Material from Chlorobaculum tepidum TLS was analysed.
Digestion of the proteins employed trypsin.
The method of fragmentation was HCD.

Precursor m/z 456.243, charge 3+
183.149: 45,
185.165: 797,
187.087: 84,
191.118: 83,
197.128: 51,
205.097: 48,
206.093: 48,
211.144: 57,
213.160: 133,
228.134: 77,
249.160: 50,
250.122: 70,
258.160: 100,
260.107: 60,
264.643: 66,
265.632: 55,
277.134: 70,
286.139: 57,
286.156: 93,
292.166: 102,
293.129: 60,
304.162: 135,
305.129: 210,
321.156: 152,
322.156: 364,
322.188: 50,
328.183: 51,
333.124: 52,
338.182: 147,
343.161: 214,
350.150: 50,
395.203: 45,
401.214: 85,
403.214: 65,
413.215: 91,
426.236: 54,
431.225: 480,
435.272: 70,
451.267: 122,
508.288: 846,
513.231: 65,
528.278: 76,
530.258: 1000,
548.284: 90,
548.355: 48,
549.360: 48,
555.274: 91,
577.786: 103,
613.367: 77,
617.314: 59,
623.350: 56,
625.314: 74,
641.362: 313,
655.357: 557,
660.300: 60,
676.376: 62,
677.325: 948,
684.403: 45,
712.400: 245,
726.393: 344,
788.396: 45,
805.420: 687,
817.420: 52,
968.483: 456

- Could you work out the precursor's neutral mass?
  A neutral mass of 1365.707 Da follows from (m/z − 1.00728) × 3.

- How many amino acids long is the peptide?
  10 residues long.

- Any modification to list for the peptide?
  Negative.

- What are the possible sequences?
  #1 LVWYKFPERE (confidence 0.99)

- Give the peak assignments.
  y4 = 530.258, y5 = 677.325, a2 = 185.165, y6 = 805.420, y7 = 968.483, WY-CO internal = 322.156, y2 = 304.162, b2 = 213.160, y8++ = 577.786, YK internal = 292.166, VW-CO internal = 258.160, VW internal = 286.156, WYKF internal = 625.314, y6++ = 403.214, y4-NH3 = 513.231, y5-NH3 = 660.300, y4++ = 265.632, WY internal = 350.150, y6-NH3 = 788.396

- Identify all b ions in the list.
  b2.